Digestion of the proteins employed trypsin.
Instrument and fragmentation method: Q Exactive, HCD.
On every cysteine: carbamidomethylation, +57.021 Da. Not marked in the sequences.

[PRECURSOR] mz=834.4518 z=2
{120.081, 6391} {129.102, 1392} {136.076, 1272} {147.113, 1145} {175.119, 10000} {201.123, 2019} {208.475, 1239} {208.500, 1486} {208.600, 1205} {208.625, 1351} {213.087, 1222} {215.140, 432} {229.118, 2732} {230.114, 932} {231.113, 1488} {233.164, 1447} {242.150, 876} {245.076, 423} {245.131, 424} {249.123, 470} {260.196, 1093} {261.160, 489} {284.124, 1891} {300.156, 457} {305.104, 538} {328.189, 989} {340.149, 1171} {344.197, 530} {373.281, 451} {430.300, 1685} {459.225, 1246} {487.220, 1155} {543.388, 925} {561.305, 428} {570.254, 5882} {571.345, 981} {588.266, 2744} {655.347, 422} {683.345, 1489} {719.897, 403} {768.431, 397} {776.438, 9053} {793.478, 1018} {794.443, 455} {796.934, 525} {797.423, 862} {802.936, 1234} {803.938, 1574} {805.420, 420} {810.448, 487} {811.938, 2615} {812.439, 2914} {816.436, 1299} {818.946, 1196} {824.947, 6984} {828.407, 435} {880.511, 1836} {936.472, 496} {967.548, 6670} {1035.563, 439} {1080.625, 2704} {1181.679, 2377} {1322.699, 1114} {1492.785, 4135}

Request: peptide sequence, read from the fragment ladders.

For precursor m/z 834.4518 and charge 2+: neutral mass 1666.889 Da.

y fragments, read from the C-terminus, starting with one water and one proton (19.018):
y1 147.113: +128.095 = K
y2 260.196: +113.083 = L/I
y3 373.281: +113.085 = L/I
y4 430.300: +57.019 = G
y5 543.388: +113.088 = L/I
y7 793.478: +250.090 = maybe S + Y; order not shown
y8 880.511: +87.033 = S
y9 967.548: +87.037 = S
y10 1080.625: +113.077 = L/I
y11 1181.679: +101.054 = T
Final y -> MH+: 486.22 = a gap of unknown composition

b-ion series, N-terminus onward, starting at 1.007 (a proton):
b(n) 340.149: +339.142 = a gap of unknown composition
b(n) 487.220: +147.071 = F
b(n) 588.266: +101.046 = T

Putting the steps together: [gap 339.142]FTLSS[gap 250.090]LGLLK. This is not a full sequence. Each L may be isoleucine.

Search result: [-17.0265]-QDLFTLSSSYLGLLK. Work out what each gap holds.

The gap of 339.142 is [-17.0265]-QDL, calculated 339.143.
The gap of 250.090 is SY, calculated 250.095.
Calculated mass 1666.882 Da; observed 1666.889 Da.

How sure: almost certain, 99%
Fragment annotation: 120.08 (F immonium), 129.10 (y(1)-H2O), 136.08 (Y immonium), 147.11 (y(1)), 260.20 (y(2)), 340.15 (b(3)), 373.28 (y(3)), 430.30 (y(4)), 459.23 (a(4)), 487.22 (b(4)), 543.39 (y(5)), 570.25 (b(5)-H2O), 588.27 (b(5)), 683.35 (b(6)-H2O), 793.48 (y(7)), 880.51 (y(8)), 967.55 (y(9)), 1080.63 (y(10)), 1181.68 (y(11))